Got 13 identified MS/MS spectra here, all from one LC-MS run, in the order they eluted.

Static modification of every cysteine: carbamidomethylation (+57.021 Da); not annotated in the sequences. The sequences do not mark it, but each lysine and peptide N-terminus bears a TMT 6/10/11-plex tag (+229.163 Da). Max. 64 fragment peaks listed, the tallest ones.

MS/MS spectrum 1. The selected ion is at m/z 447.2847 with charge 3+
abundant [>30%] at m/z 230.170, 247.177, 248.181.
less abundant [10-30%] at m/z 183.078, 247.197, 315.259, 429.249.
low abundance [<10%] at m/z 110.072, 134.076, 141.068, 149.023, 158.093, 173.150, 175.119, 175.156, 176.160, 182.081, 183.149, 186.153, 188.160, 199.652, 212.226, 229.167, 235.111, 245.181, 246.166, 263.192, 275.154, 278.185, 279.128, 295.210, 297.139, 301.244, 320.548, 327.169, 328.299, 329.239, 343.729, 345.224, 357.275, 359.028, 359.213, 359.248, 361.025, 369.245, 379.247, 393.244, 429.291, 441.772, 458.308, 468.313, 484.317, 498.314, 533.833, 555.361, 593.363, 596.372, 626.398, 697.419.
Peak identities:
| m/z | ion |
|---|---|
| 230.170 | cleaved tag |
| 175.119 | y1 |
| 555.361 | y5 |
| 498.314 | b7 2+ |
| 533.833 | b8 2+ |
| 441.772 | b6 2+ |
| 393.244 | b5 2+ |
| 345.224 | y3 |
| 158.093 | y1-NH3 |
| 596.372 | b3-NH3 |
| 468.313 | b2-NH3 |
| 458.308 | y4 |
| 626.398 | y6 |
| 278.185 | y5 2+ |
| 697.419 | b4-NH3 |
Best hit: RVQTAPIAVR (highly likely)
Elemental formula: C56[13C]4H107N18[15N]O15
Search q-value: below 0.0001
Measured neutral mass: 1338.832 Da

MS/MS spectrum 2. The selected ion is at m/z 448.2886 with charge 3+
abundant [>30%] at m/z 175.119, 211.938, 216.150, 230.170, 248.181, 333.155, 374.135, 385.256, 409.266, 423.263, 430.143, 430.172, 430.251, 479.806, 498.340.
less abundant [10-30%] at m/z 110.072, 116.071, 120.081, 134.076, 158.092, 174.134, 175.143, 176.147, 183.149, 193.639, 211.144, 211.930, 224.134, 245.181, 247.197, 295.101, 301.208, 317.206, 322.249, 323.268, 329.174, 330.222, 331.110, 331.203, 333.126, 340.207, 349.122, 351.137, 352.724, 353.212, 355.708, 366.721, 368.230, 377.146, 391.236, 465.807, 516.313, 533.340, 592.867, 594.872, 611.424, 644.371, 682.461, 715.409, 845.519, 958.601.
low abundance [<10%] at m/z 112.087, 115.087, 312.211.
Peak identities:
| m/z | ion |
|---|---|
| 175.119 | y1 |
| 230.170 | cleaved tag |
| 479.806 | b6 2+ |
| 385.256 | y3 |
| 423.263 | b5 2+ |
| 498.340 | y4 |
| 715.409 | b4-NH3 |
| 366.721 | b4 2+ |
| 611.424 | y5 |
| 644.371 | b3-NH3 |
| 368.230 | y3-NH3 |
| 533.340 | b2 |
| 158.092 | y1-NH3 |
| 120.081 | imm. F |
| 516.313 | b2-NH3 |
| 845.519 | b5 |
| 331.203 | b3 2+ |
| 682.461 | y6 |
| 958.601 | b6 |
| 193.639 | b1 2+ |
| 112.087 | imm. R-NH3 |
Best hit: RFQAILPLR (almost certain)
Elemental formula: C60[13C]4H108N17[15N]O13
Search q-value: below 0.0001
Measured neutral mass: 1341.844 Da

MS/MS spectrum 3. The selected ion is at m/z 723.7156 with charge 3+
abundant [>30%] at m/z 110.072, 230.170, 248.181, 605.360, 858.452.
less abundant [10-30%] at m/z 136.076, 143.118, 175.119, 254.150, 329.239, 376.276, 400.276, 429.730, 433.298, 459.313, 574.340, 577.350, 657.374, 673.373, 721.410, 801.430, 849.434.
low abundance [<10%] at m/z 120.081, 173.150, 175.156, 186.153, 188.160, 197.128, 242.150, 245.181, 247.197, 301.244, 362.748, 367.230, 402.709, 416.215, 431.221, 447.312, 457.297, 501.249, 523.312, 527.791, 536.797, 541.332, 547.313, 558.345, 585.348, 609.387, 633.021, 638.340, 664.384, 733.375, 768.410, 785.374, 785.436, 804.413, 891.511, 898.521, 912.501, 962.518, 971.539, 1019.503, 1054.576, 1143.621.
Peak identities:
| m/z | ion |
|---|---|
| 230.170 | cleaved tag |
| 858.452 | b7 |
| 376.276 | y1 |
| 673.373 | b5 |
| 801.430 | b6 |
| 459.313 | y2-CH4SO |
| 574.340 | y3-CH4SO |
| 329.239 | b1 |
| 400.276 | b2 |
| 849.434 | y5-CH4SO |
| 558.345 | b4 |
| 638.340 | y3 |
| 523.312 | y2 |
| 301.244 | a1 |
| 971.539 | b8 |
| 457.297 | b3 |
| 1143.621 | b10 |
| 962.518 | y6-CH4SO |
| 785.374 | y4 |
| 1054.576 | b9-H2O |
Best hit: VAGTDQGITALQM[Oxidation]DM[Oxidation]K (almost certain)
Elemental formula: C85[13C]8H159N21[15N]2O31S2
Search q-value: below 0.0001
Measured neutral mass: 2168.125 Da

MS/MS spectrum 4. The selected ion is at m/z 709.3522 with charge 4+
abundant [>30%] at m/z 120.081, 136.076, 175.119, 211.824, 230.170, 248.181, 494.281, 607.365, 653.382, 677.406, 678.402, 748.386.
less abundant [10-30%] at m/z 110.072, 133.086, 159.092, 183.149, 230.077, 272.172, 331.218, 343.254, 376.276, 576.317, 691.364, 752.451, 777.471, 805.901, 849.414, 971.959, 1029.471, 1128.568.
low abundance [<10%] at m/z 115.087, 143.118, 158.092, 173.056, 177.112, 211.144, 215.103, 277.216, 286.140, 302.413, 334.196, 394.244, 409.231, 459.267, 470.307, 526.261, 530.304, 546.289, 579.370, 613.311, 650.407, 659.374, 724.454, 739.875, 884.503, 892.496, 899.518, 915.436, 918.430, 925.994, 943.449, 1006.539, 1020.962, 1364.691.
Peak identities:
| m/z | ion |
|---|---|
| 678.402 | b4 |
| 607.365 | b3 |
| 230.170 | cleaved tag |
| 136.076 | imm. Y |
| 494.281 | b2 |
| 175.119 | y1 |
| 748.386 | y12 2+ |
| 971.959 | y17 2+ |
| 331.218 | b1 |
| 1029.471 | y18 2+ |
| 849.414 | y14 2+ |
| 1128.568 | y9 |
| 691.364 | y11 2+ |
| 805.901 | y13 2+ |
| 777.471 | b5 |
| 183.149 | internal PI-CO |
| 230.077 | internal DN |
| 579.370 | a3 |
| 158.092 | y1-NH3 |
| 1020.962 | y18-NH3 2+ |
| 943.449 | y16 2+ |
| 1006.539 | b8 |
| 650.407 | a4 |
| 215.103 | internal VD |
| 526.261 | y4 |
| 286.140 | internal AVD |
| 211.144 | internal PI |
| 918.430 | y7 |
| 739.875 | y12-NH3 2+ |
| 892.496 | b6 |
| 173.056 | internal DG |
| 1364.691 | y11-NH3 |
Best hit: TYLAVDGGMSDNPRPITYQSTYR (almost certain)
Elemental formula: C121[13C]4H193N32[15N]O40S
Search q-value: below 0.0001
Measured neutral mass: 2833.380 Da

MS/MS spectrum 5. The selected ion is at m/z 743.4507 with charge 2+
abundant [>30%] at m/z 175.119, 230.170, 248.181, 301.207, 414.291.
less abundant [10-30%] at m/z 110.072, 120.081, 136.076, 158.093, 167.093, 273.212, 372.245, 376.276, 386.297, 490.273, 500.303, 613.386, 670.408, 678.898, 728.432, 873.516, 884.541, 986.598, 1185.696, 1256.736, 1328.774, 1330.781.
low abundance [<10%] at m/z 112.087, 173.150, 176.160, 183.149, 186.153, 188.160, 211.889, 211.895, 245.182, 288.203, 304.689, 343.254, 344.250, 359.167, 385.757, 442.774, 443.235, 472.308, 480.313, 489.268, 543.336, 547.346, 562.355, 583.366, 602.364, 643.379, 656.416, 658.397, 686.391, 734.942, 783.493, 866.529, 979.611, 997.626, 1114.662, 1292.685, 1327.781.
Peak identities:
| m/z | ion |
|---|---|
| 230.170 | cleaved tag |
| 301.207 | b1 |
| 175.119 | y1 |
| 500.303 | b3 |
| 273.212 | a1 |
| 670.408 | b5 |
| 372.245 | b2 |
| 873.516 | y8 |
| 1185.696 | y11 |
| 884.541 | b7 |
| 986.598 | y9 |
| 613.386 | b4 |
| 158.093 | y1-NH3 |
| 783.493 | b6 |
| 112.087 | imm. R-NH3 |
| 344.250 | a2 |
| 866.529 | b7-H2O |
| 997.626 | b8 |
| 1114.662 | y10 |
| 359.167 | y3-NH3 |
| 472.308 | a3 |
| 734.942 | precursor-NH3 2+ |
| 602.364 | y5 |
| 979.611 | b8-H2O |
Best hit: AAQLGLTLINSR (almost certain)
Elemental formula: C62[13C]4H117N18[15N]O19
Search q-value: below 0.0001
Measured neutral mass: 1484.887 Da

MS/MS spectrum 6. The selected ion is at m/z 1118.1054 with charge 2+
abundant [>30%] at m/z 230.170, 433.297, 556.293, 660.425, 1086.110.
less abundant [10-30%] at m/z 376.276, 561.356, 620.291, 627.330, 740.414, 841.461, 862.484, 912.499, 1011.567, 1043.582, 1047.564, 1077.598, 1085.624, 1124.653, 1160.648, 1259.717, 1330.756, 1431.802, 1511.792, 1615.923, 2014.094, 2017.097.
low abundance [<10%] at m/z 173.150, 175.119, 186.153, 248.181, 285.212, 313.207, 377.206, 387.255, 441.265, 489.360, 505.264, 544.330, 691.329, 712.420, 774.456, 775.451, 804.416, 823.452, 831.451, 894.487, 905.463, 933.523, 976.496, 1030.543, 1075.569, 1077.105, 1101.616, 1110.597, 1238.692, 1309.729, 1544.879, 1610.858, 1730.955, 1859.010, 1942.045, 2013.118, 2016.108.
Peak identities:
| m/z | ion |
|---|---|
| 1086.110 | precursor-CH4SO 2+ |
| 230.170 | cleaved tag |
| 556.293 | b3-CH4SO |
| 433.297 | y2 |
| 660.425 | y4 |
| 740.414 | b5-CH4SO |
| 1011.567 | b8-CH4SO |
| 561.356 | y3 |
| 1160.648 | y9 |
| 627.330 | b4-CH4SO |
| 1431.802 | y12 |
| 1047.564 | y8 |
| 912.499 | b7-CH4SO |
| 1330.756 | y11 |
| 1259.717 | y10 |
| 862.484 | y6 |
| 1615.923 | y14 |
| 376.276 | y1 |
| 841.461 | b6-CH4SO |
| 620.291 | b3 |
| 1124.653 | b9-CH4SO |
| 1511.792 | b13-CH4SO |
| 933.523 | y7 |
| 775.451 | y5 |
| 691.329 | b4 |
| 804.416 | b5 |
| 976.496 | b7 |
| 1238.692 | b10-CH4SO |
| 377.206 | b1 |
| 1075.569 | b8 |
| 1544.879 | y13 |
| 441.265 | b2-CH4SO |
| 544.330 | y3-NH3 |
| 1030.543 | y8-NH3 |
| 1859.010 | y16 |
| 1730.955 | y15 |
| 1309.729 | b11-CH4SO |
| 905.463 | b6 |
| 505.264 | b2 |
| 1610.858 | b14-CH4SO |
Best hit: M[Oxidation]QDAITAVINASDVQGK (almost certain)
Elemental formula: C89[13C]8H165N23[15N]2O32S
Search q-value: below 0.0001
Measured neutral mass: 2234.196 Da

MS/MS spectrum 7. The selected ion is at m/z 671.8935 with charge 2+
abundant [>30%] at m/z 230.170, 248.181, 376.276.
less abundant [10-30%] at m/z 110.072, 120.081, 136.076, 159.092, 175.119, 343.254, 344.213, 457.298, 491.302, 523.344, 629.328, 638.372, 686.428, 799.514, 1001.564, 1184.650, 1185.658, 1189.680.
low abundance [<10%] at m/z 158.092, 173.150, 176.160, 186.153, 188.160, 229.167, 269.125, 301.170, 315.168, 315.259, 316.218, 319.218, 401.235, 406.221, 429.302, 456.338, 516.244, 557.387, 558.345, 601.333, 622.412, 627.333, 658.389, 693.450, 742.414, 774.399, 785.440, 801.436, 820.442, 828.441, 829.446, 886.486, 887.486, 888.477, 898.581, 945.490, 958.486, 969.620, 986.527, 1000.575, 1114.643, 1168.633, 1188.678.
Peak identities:
| m/z | ion |
|---|---|
| 230.170 | cleaved tag |
| 376.276 | y1 |
| 344.213 | b1 |
| 120.081 | imm. F |
| 457.298 | b2 |
| 523.344 | y2 |
| 429.302 | a2 |
| 316.218 | a1 |
| 887.486 | y5 isotope |
| 886.486 | y5 |
| 820.442 | b5 |
| 558.345 | b3 |
| 785.440 | y4 |
Best hit: NITDFFK (almost certain)
Elemental formula: C58[13C]8H101N11[15N]2O16
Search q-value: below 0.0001
Measured neutral mass: 1341.772 Da

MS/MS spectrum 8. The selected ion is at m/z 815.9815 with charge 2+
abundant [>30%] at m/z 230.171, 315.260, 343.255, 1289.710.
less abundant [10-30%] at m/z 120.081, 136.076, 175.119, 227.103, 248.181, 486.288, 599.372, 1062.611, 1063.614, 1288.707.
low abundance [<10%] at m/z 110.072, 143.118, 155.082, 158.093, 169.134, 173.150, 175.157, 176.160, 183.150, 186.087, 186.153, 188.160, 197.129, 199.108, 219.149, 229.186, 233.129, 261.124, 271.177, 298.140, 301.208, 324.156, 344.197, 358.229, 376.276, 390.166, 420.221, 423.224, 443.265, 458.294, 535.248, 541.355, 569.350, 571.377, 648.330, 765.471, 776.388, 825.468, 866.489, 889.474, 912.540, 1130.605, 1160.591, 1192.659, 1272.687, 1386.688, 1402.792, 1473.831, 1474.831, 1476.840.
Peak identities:
| m/z | ion |
|---|---|
| 230.171 | cleaved tag |
| 315.260 | a1 |
| 343.255 | b1 |
| 120.081 | imm. F |
| 1288.707 | y11 |
| 175.119 | y1 |
| 1062.611 | y9 |
| 569.350 | b3 |
| 344.197 | internal PVF |
| 765.471 | b5 |
| 158.093 | y1-NH3 |
| 866.489 | y7 |
| 423.224 | internal PEPV |
| 443.265 | internal PVFV |
| 912.540 | b6 |
| 324.156 | internal PEP |
| 541.355 | a3 |
| 271.177 | y2-NH3 |
Best hit: LPEPVFVQGFIR (highly likely)
Elemental formula: C76[13C]4H124N17[15N]O18
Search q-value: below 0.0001
Measured neutral mass: 1629.948 Da
Looks chimeric with: AGQIPEFTGISSPYEAPEAAELQIDTGSR, 4+, precursor 816.67. Ions: b2 358.229, y4 420.221, b3 486.288, y5 535.248, b4 599.372, y6 648.330, y7 776.388, b6 825.468, y8 889.474, b9 1130.605, y11 1160.591, y13 1386.688

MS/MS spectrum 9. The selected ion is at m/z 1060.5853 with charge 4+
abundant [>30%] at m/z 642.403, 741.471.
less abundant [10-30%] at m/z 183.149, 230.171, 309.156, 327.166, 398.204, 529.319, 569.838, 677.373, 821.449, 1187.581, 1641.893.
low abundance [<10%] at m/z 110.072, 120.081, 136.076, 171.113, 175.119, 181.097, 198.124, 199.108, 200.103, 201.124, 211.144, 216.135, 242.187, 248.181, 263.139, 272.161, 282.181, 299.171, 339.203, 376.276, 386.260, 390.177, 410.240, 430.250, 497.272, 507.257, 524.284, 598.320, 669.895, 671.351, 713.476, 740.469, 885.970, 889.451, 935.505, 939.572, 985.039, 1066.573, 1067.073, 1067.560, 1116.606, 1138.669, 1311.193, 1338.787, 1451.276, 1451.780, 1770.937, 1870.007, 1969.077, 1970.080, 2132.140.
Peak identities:
| m/z | ion |
|---|---|
| 741.471 | b5 |
| 642.403 | b4 |
| 327.166 | internal PTQ |
| 1641.893 | y12 |
| 529.319 | b3 |
| 677.373 | y5 |
| 230.171 | cleaved tag |
| 309.156 | internal PTQ-H2O |
| 821.449 | y12 2+ |
| 398.204 | internal PTQA |
| 1187.581 | y10 |
| 183.149 | internal PL-CO |
| 175.119 | y1 |
| 1451.780 | y24 2+ isotope |
| 211.144 | internal PL |
| 1067.073 | y16 2+ isotope |
| 181.097 | internal PT-H2O |
| 199.108 | internal PT |
| 1770.937 | y13 |
| 430.250 | b2 |
| 1870.007 | y14 |
| 171.113 | internal AV |
| 2132.140 | y16 |
| 282.181 | internal PLA |
| 1970.080 | y15 isotope |
| 1066.573 | y16 2+ |
| 136.076 | imm. Y |
| 939.572 | b7 |
| 713.476 | a5 |
| 1138.669 | b9 |
| 201.124 | internal VT |
| 1338.787 | b11 |
| 889.451 | y7 |
| 1451.276 | y24 2+ |
| 497.272 | internal PTQAV |
| 299.171 | internal QAV |
| 935.505 | y14 2+ |
| 1969.077 | y15 |
| 200.103 | internal QA |
| 339.203 | internal PLAG |
| 120.081 | imm. F |
| 272.161 | internal AVT |
| 263.139 | internal VY |
| 985.039 | y15 2+ |
| 598.320 | internal PTQAVT |
| 410.240 | internal PLAGA |
| 390.177 | internal GANF |
| 885.970 | y13 2+ |
| 524.284 | internal PLAGAN |
Best hit: EAVLVPTQAVTPLAGANFVYVVEPKPNSPDQFQVR (highly likely)
Elemental formula: C189[13C]8H310N46[15N]2O55
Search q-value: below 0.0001
Measured neutral mass: 4238.312 Da

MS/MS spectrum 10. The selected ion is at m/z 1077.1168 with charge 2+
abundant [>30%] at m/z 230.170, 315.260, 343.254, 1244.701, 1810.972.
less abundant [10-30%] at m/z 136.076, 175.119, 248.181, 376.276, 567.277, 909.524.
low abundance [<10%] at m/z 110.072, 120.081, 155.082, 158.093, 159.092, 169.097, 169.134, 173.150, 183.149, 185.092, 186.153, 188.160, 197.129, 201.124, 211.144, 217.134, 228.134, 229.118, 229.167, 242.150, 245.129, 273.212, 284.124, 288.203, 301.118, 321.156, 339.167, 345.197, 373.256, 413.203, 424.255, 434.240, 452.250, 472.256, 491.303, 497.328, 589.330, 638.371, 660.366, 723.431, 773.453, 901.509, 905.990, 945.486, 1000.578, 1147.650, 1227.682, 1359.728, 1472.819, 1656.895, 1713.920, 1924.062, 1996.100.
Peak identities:
| m/z | ion |
|---|---|
| 230.170 | cleaved tag |
| 1244.701 | y11 |
| 343.254 | b1 |
| 315.260 | a1 |
| 1810.972 | y17 |
| 175.119 | y1 |
| 567.277 | internal PGPSLD |
| 909.524 | b7 |
| 1359.728 | y12 |
| 413.203 | internal PSLD |
| 120.081 | imm. F |
| 155.082 | internal PG |
| 901.509 | y8 |
| 660.366 | y6 |
| 1713.920 | y16 |
| 497.328 | b3 |
| 1000.578 | y9 |
| 373.256 | y3 |
| 1656.895 | y15 |
| 472.256 | internal PFVQ |
| 158.093 | y1-NH3 |
| 905.990 | y17 2+ |
| 185.092 | internal PS |
| 773.453 | y7 |
| 339.167 | internal PGPS |
| 1472.819 | y13 |
| 245.129 | internal PF |
| 1147.650 | y10 |
| 201.124 | internal SL |
| 589.330 | y5 |
| 228.134 | internal VQ |
| 452.250 | internal PGPSL |
| 1227.682 | y11-NH3 |
| 229.118 | internal LD |
| 217.134 | internal PF-CO |
| 242.150 | internal QI |
Best hit: LPGPSLDPFVQIASEVVR (almost certain)
Elemental formula: C96[13C]4H162N23[15N]O28
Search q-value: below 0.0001
Measured neutral mass: 2152.219 Da

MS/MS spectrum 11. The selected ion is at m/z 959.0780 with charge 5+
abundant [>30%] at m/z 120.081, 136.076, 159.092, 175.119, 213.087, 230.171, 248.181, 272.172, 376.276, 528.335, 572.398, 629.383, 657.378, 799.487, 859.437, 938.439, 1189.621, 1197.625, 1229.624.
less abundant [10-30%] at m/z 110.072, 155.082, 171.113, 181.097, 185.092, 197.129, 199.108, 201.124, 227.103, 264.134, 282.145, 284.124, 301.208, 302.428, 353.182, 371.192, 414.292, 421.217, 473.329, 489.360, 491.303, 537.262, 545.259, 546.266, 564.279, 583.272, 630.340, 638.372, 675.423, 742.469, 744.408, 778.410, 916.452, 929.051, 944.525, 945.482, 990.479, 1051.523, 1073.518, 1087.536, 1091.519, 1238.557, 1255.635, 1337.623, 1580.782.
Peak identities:
| m/z | ion |
|---|---|
| 230.171 | cleaved tag |
| 859.437 | b6 |
| 272.172 | y2 |
| 120.081 | imm. F |
| 159.092 | imm. W |
| 136.076 | imm. Y |
| 175.119 | y1 |
| 938.439 | y7 |
| 657.378 | b4 |
| 213.087 | internal PD |
| 629.383 | a4 |
| 1197.625 | y18-CH4SO 2+ |
| 528.335 | b3 |
| 1229.624 | y18 2+ |
| 744.408 | b5 |
| 778.410 | y6 |
| 990.479 | b7 |
| 564.279 | y4 |
| 1073.518 | b8-H2O |
| 414.292 | b2 |
| 301.208 | b1 |
| 171.113 | internal PT-CO |
| 1051.523 | y8 |
| 1091.519 | b8 |
| 185.092 | internal PD-CO |
| 371.192 | internal PTTA |
| 199.108 | internal PT |
| 197.129 | internal VP |
| 546.266 | y4-H2O |
| 1580.782 | y13 |
| 1238.557 | b9 |
| 181.097 | internal PT-H2O |
| 1337.623 | b10 |
| 201.124 | internal LS |
| 583.272 | y9-NH3 2+ |
| 227.103 | internal EP |
Best hit: AINESDMTM[Oxidation]VPDPTTAWIDPFM[Oxidation]KEPTLSMICTIYEPR (highly likely)
Elemental formula: C205[13C]8H334N46[15N]2O66S5
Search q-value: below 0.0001
Measured neutral mass: 4790.354 Da

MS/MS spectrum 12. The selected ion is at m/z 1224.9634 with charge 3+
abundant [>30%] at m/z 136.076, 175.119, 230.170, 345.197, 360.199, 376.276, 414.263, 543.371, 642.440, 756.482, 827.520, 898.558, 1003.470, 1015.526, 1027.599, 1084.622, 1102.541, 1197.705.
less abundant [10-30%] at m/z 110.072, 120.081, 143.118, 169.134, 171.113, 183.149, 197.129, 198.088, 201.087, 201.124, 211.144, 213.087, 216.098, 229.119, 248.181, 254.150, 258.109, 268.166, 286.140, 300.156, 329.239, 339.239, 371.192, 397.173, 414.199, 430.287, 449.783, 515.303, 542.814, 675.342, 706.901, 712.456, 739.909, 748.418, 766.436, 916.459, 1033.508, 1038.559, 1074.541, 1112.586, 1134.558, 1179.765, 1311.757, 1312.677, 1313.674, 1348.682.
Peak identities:
| m/z | ion |
|---|---|
| 230.170 | cleaved tag |
| 1102.541 | b8 |
| 360.199 | y3 |
| 1003.470 | b7 |
| 175.119 | y1 |
| 1134.558 | y11 |
| 268.166 | internal PIG |
| 1033.508 | y10 |
| 1074.541 | a8 |
| 286.140 | internal LDG |
| 1313.674 | b10 isotope |
| 1348.682 | y13 |
| 675.342 | y6 |
| 414.199 | internal LDGQ |
| 1312.677 | b10 |
| 371.192 | internal AIAD |
| 300.156 | internal LEG |
Best hit: ELEGGCQVPIGVNTAIADGTLTLTGMVASLDGQR (highly likely)
Elemental formula: C152[13C]4H263N42[15N]O54S2
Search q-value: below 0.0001
Measured neutral mass: 3671.868 Da

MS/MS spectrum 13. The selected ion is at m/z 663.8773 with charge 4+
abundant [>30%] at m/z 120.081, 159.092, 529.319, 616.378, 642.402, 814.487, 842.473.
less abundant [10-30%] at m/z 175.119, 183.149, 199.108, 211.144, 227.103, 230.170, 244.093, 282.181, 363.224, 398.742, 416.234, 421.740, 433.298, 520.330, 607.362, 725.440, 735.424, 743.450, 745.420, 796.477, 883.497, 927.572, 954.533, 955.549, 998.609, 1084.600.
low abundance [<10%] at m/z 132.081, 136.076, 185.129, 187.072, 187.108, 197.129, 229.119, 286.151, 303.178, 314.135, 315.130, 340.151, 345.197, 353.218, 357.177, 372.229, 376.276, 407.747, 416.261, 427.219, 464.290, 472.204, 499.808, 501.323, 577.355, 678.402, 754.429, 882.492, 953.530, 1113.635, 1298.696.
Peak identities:
| m/z | ion |
|---|---|
| 842.473 | y7 |
| 529.319 | b3 |
| 814.487 | b6 |
| 616.378 | y5 |
| 642.402 | b4 |
| 725.440 | b5-H2O |
| 743.450 | b5 |
| 745.420 | y6 |
| 416.234 | b2 |
| 927.572 | b7 |
| 244.093 | internal DQ |
| 175.119 | y1 |
| 421.740 | y7 2+ |
| 230.170 | cleaved tag |
| 796.477 | b6-H2O |
| 199.108 | internal PE-CO |
| 227.103 | internal PE |
| 955.549 | y8 |
| 183.149 | internal IP-CO |
| 211.144 | internal IP |
| 998.609 | b8 |
| 1084.600 | y9 |
| 1113.635 | b9 |
| 315.130 | internal ADQ |
| 314.135 | internal PES |
| 357.177 | internal DQL |
| 229.119 | internal LD |
| 501.323 | a3 |
| 185.129 | internal AI |
| 472.204 | internal DQLD |
| 1298.696 | y11 |
| 416.261 | y3 |
| 187.072 | internal AD |
| 345.197 | b1 |
| 427.219 | internal IPES |
| 303.178 | y2 |
| 286.151 | y2-NH3 |
Best hit: DAILTALADQLDVEIPESLLQR (almost certain)
Elemental formula: C114[13C]4H199N28[15N]O39
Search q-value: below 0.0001
Measured neutral mass: 2651.480 Da
Looks chimeric with: FSLTGFAWPLAAFQEFSSGK, 4+, precursor 663.11. Ions: y1 376.276, y2 433.298, y3 520.330, b3 577.355, y4 607.362, b4 678.402, b5 735.424, y5 754.429, b6 882.492, b7 953.530

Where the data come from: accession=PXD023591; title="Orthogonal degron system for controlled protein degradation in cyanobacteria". The sample comes from Synechococcus elongatus PCC 7942 = FACHB-805. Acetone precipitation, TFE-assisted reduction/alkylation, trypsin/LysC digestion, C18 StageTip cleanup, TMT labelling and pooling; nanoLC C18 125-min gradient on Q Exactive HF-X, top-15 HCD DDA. The sample: strain: PCC 7942; method: TMT labelling, nanoLC-MS/MS Q Exactive HF-X, HCD DDA; mixed conditions: uninduced, 2 h induced, 4 h induced degron system (3 replicates each). Peptides were generated by digestion with trypsin.